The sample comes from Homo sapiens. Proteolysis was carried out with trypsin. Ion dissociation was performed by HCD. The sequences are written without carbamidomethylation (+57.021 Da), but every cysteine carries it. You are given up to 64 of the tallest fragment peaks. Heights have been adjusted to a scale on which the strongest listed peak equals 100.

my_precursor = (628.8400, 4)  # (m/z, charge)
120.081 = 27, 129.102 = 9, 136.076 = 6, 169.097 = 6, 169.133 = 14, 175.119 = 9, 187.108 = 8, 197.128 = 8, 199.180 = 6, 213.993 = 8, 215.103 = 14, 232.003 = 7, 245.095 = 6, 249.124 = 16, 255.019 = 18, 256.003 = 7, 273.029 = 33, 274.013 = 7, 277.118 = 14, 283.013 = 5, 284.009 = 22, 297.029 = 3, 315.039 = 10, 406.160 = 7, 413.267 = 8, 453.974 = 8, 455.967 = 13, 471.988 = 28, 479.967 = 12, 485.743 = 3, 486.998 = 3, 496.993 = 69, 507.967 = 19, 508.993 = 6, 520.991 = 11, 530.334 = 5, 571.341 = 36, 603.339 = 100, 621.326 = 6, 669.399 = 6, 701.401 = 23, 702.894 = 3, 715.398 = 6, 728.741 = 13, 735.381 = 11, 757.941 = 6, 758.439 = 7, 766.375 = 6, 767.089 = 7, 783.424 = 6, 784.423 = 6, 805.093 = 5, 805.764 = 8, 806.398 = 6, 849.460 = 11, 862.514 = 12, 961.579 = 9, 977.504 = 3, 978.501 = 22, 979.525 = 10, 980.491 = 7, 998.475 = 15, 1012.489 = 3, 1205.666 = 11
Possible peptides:
1) VDNPDSEKLIPVPM(+15.99)VGFKELLR, probability 90%
Mods: oxidation on M14; Chemical formula: C113H186N28O34S; Calculated monoisotopic mass: 2511.3407 Da; Explained intensity: 37%; Species: Homo sapiens; Neutral mass: 2511.331 Da; Stretches of unproven order: P4-L9, P11-V12, P13-M14, G16-K18, E19-L21
Peak assignments: 175.119: y(1)+ | 530.334: y(4)+ | 862.514: y(7)+ | 961.579: y(8)+ | 1205.666: y(10)+ | 603.339: y(10)++ | 701.401: y(12)++ | 757.941: y(13)++ | 728.741: y(19)+++ | 805.093: y(21)+++ | 215.103: b(2)+ | 998.475: b(9)+ | 571.341: y(10)-CH4SO++ | 669.399: y(12)-CH4SO++ | 187.108: a(2)+ | 120.081: F immonium | 758.439: y(13)++ isotope